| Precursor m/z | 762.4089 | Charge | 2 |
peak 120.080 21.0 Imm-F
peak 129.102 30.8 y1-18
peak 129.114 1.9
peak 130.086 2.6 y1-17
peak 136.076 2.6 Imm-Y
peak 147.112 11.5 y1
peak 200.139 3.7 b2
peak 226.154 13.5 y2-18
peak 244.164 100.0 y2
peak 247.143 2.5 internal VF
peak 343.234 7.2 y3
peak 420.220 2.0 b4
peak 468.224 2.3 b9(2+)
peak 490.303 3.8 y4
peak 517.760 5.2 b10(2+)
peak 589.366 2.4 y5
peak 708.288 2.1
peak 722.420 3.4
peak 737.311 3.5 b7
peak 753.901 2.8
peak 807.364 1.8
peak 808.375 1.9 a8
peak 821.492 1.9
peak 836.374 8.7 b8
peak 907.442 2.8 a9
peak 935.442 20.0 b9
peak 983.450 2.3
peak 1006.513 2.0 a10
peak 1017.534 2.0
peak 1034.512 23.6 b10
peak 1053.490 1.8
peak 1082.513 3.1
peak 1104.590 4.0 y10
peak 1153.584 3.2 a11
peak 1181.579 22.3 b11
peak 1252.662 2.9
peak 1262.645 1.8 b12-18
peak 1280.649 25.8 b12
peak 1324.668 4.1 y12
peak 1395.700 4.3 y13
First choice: KAGYSDDVVVFVPK
ID confidence: confident, 99%
Could also be: none close
Backbone bonds with an ion: 10 of 13
Protein's organism: Caenorhabditis elegans
Neutral mass: 1522.803 Da
Residues whose order the peaks leave open: G3-Y4, S5-D7

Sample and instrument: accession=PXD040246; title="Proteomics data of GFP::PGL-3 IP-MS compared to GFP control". Biological source: Caenorhabditis elegans. Conditions of this sample: material: embryos; treatment: heat stress (26 °C); extract: GFP-Trap immunoprecipitation. Proteins were cut into peptides with trypsin. The peptide ions were fragmented by HCD; the mass spectrometer was Orbitrap Exploris 480.